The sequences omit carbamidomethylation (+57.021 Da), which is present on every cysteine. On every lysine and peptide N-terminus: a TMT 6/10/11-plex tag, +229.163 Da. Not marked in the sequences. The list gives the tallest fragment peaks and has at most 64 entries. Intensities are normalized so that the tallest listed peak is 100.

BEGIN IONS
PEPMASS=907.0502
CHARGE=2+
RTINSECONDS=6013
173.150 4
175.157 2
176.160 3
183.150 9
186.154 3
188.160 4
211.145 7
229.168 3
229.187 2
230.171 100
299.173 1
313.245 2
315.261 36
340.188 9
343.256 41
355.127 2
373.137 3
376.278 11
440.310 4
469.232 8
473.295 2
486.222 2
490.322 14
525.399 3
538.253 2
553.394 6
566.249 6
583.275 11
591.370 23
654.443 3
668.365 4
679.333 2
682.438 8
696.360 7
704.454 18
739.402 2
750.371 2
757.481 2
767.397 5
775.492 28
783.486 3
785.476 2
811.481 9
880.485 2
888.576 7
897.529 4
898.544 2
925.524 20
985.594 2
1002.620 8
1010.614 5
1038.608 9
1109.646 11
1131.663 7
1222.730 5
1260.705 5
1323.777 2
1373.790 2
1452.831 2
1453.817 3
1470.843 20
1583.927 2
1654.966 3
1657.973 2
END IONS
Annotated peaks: {"y1 +K": 376.28, "y2 +N": 490.32, "y3 +T": 591.37, "y4 +L": 704.45, "y5 +A": 775.49, "y6 +I": 888.58, "y7 +N": 1002.62, "y8 +E": 1131.66, "y9 +E": 1260.71, "y10 +L": 1373.79, "y11 +P": 1470.84, "b1 +L": 343.26, "b2 +P": 440.31, "b3 +L": 553.39, "b4 +E": 682.44, "b5 +E": 811.48, "b6 +N": 925.52, "b7 +I": 1038.61, "b8 +A": 1109.65, "b9 +L": 1222.73, "b10 +T": 1323.78, "y2-NH3": 473.30, "y5-H2O": 757.48, "y7-NH3": 985.59, "y11-H2O": 1452.83, "y11-NH3": 1453.82, "a1": 315.26, "a3": 525.40, "a4": 654.44, "a5": 783.49, "a6": 897.53, "a7": 1010.61, "precursor-NH3++": 898.54, "int. PL-CO": 183.15, "int. PL": 211.15, "int. NIA": 299.17, "int. PLE": 340.19, "int. EEN-H2O": 355.13, "int. EEN": 373.14, "int. PLEE": 469.23, "int. LEEN": 486.22, "int. PLEEN": 583.28, "int. PLEENI": 696.36, "tag ion": 230.17}
Best match: LPLEENIALTNK
Reliability: 0.99
Could also be: none
Molecular formula: C76[13C]8H143N17[15N]2O24
Monoisotopic mass: 1812.0762 Da
Explained intensity: 90%
From protein: Fructose-1,6-bisphosphate aldolase, class II (Dhaf_4839, B8FZ82)
Organism: Desulfitobacterium hafniense
Observed mass: 1812.086 Da

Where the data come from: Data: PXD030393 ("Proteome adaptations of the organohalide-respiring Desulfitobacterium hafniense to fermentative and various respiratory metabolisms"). The biological source of the sample is Desulfitobacterium hafniense DCB-2. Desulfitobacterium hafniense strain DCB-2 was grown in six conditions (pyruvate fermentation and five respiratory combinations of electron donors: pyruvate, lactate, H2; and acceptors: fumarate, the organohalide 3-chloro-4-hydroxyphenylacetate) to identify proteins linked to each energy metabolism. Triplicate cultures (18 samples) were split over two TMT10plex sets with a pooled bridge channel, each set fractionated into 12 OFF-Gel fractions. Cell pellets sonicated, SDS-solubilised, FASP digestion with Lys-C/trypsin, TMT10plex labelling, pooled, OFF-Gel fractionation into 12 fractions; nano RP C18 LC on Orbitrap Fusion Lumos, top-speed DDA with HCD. Sample conditions: strain: DCB-2; material: cells; extract: OFF-Gel peptide fraction; fraction: 02. The peptides come from proteins digested with trypsin. Acquisition details: instrument Orbitrap Fusion Lumos, fragmentation HCD.